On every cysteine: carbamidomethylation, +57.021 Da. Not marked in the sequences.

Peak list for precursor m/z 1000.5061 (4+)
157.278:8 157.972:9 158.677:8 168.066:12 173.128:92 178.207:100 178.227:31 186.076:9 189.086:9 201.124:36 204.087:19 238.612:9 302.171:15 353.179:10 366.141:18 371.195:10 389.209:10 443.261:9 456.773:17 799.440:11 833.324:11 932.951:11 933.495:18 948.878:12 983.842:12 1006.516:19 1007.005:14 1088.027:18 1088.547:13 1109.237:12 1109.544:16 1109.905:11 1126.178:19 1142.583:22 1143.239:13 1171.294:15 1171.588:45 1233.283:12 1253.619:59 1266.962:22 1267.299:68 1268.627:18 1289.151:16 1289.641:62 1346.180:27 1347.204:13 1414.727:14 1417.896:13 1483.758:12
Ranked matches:
#1 TVTSVSVFVDHHLAPSFYFVAFYYHGDRPVANSLR [90%]
Theoretical neutral mass: 3997.9904 Da | Precursor error: +1.2 ppm | Matched intensity: 38% | Bonds covered: 9 of 34 | Measured neutral mass: 3997.995 Da
Interpreted peaks: a2 (173.128), b2 (201.124), b3 (302.171), b4-H2O (371.195), b4 (389.209), y8(2+) (456.773), y17(2+) (1006.516), y18(2+) (1088.027), y28(3+) (1109.237), y32(3+) (1233.283), y21(2+) (1253.619), y33(3+) (1266.962), y33(3+) iso1 (1267.299), y22(2+) (1289.151)

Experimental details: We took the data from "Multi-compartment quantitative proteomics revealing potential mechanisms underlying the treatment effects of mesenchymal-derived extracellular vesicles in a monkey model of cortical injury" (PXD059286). The biological material was derived from Macaca mulatta. Sample conditions: material: depleted plasma; health: cortical injury of primary motor cortex; time: 14 days after injury (before second infusion). Peptides were produced with trypsin as the protease. Spectra from Orbitrap Fusion Lumos, fragmentation method HCD.